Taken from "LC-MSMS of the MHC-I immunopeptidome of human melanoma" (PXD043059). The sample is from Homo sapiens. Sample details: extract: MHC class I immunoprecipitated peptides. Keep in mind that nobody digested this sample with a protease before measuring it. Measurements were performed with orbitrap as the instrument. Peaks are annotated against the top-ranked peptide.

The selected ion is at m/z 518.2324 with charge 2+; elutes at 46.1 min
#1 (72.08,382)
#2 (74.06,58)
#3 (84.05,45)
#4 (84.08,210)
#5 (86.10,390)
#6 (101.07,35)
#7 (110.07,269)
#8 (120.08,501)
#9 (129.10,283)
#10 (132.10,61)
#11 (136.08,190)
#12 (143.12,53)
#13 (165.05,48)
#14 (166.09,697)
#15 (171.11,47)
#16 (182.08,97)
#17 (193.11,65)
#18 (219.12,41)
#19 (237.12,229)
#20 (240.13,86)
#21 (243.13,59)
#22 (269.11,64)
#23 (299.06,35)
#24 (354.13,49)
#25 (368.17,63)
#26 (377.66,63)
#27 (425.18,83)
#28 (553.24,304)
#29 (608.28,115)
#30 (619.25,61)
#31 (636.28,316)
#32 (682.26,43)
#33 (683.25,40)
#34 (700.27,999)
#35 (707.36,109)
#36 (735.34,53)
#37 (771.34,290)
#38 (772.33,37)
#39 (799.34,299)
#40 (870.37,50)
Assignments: y1 = 166.09, y2 = 237.12, b4 = 425.18, b5 = 553.24, b6 = 700.27, b7 = 799.34, b6-CH4SO = 636.28, b6-H2O = 682.26, b6-NH3 = 683.25, VA-CO internal = 143.12, VA internal = 171.11, E-H2O immonium = 84.05, Q immonium = 101.07, H immonium = 110.07, F immonium = 120.08
Best hit: SEHAQM[+15.9949]VAF (0.99)
Mods: oxidation on M6; Molecular formula: C44H66N12O15S; Theoretical neutral mass: 1034.4491 Da; Precursor mass error: +1.1 ppm; Share of listed intensity explained: 57%; Backbone bonds with an ion: 5 of 8; Protein match: 3'-5' exoribonuclease HELZ2 (HELZ2, Q9BYK8); Protein positions: 309-317; Species: Homo sapiens; Precursor neutral mass: 1034.450 Da